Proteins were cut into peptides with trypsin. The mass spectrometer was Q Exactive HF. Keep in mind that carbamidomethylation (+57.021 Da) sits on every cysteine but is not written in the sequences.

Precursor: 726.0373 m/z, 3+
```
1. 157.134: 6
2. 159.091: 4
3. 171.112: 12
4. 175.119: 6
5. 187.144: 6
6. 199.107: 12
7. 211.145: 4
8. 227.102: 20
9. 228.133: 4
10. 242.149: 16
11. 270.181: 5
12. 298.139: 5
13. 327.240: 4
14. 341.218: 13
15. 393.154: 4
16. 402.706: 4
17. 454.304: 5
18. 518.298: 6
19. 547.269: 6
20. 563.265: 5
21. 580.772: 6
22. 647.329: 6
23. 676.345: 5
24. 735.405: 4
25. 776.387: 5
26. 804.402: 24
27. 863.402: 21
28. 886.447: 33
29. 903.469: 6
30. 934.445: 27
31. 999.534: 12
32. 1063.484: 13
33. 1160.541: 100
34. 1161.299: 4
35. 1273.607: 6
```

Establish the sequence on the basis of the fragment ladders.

Precursor m/z = 726.0373, charge = 3+, neutral mass = 2175.090 Da.

y series (read from the C-terminus; start 19.018, water plus a proton):
y1 175.119: +156.101 = R
y? 518.298: +343.179 = a gap that this step does not resolve
y? 647.329: +129.031 = E
y? 776.387: +129.058 = E
y? 863.402: +87.015 = S
y? 934.445: +71.043 = A
y? 1063.484: +129.039 = E
y? 1160.541: +97.057 = P
y? 1273.607: +113.066 = L/I
Beyond the last y ion, up to the whole peptide (MH+): 902.49 = a gap that this step does not resolve

b ladder from the N-terminus, baseline proton = 1.007:
b2 171.112: +170.105 = a gap that could be A + V, or G + L/I
b3 228.133: +57.021 = G
b? 563.265: +335.132 = a gap that this step does not resolve
b? 676.345: +113.080 = L/I
b? 804.402: +128.057 = Q
b? 903.469: +99.067 = V

That gives [gap 170.105]G[gap 335.132]LQVLPEASEE[gap 343.179]R; these steps do not settle the rest. L = Leu or Ile.

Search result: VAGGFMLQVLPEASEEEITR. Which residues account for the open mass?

- VA: calculated 170.106, observed 170.105
- GFM: calculated 335.130, observed 335.132
- EIT: calculated 343.174, observed 343.179
Its calculated mass is 2175.088 Da, and the precursor gives 2175.090.

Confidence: 99%
Annotation: 175.12 = y1; 518.30 = y4; 647.33 = y5; 776.39 = y6; 863.40 = y7; 934.45 = y8; 1063.48 = y9; 1160.54 = y10; 580.77 = y10(2+); 1273.61 = y11; 171.11 = b2; 228.13 = b3; 563.27 = b6; 676.35 = b7; 804.40 = b8; 903.47 = b9; 886.45 = b9-17; 999.53 = b10-17; 199.11 = internal PE-28; 211.15 = internal LP; 227.10 = internal PE; 242.15 = internal LQ; 298.14 = internal PEA; 341.22 = internal LQV; 393.15 = internal GGFM